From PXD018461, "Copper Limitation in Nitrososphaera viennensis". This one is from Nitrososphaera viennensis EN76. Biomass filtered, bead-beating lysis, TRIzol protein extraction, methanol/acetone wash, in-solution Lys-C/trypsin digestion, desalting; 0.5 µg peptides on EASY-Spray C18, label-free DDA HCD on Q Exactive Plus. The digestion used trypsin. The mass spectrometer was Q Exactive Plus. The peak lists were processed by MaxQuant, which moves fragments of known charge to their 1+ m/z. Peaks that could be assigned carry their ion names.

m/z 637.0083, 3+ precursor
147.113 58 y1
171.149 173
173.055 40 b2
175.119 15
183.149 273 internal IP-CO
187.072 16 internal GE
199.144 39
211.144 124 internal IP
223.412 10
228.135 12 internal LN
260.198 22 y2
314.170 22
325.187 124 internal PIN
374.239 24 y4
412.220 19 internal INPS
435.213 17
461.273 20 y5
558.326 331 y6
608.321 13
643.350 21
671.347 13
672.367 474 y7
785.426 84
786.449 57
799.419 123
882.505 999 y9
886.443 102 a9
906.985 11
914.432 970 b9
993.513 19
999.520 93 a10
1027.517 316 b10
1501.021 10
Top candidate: DGATRLNGEIPINPSGGLK (high, 99%)
PTMs: none; Error: -1.8 ppm; Explained intensity: 86%; Backbone bonds with an ion: 9 of 18; Species: Nitrososphaera viennensis; Observed mass: 1908.003 Da